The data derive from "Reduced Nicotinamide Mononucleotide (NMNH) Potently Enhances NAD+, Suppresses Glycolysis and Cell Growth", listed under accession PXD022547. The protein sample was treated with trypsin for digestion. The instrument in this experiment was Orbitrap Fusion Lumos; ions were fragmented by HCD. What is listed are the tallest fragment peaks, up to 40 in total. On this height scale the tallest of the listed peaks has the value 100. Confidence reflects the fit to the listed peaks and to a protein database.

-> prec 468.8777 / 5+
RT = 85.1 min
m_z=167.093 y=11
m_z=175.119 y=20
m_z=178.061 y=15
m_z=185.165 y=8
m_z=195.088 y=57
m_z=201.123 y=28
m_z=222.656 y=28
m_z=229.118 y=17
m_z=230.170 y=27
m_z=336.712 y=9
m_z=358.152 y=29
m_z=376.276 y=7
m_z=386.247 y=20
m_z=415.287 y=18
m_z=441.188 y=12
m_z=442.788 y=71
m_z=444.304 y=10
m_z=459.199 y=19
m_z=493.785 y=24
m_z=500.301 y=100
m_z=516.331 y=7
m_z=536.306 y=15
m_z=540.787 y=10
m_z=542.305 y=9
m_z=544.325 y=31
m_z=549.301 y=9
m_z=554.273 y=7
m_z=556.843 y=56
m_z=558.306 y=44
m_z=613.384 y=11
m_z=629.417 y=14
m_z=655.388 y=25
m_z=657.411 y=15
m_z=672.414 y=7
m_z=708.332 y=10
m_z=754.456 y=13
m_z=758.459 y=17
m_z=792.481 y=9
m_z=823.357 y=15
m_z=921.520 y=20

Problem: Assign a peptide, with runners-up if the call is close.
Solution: GHYTIGK[+229.1629]EIIDLVLDRIR
Confidence in the match: 99%

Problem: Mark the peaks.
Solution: a(2) at 167.093 | y(1) at 175.119 | b(2) at 195.088 | int ID-CO at 201.123 | y(3)++ at 222.656 | int ID at 229.118 | tag ion at 230.170 | y(5)++ at 336.712 | b(3) at 358.152 | y(6)++ at 386.247 | int GK[+229.1629] at 415.287 | b(4)-H2O at 441.188 | y(7)++ at 442.788 | y(3) at 444.304 | b(4) at 459.199 | b(7)++ at 493.785 | y(8)++ at 500.301 | y(4)-NH3 at 542.305 | int GK[+229.1629]E at 544.325 | b(8)-H2O++ at 549.301 | b(5)-H2O at 554.273 | y(9)++ at 556.843 | b(8)++ at 558.306 | y(10)++ at 613.384 | int TIGK[+229.1629] at 629.417 | y(5)-NH3 at 655.388 | int IGK[+229.1629]E at 657.411 | y(5) at 672.414 | y(6)-NH3 at 754.456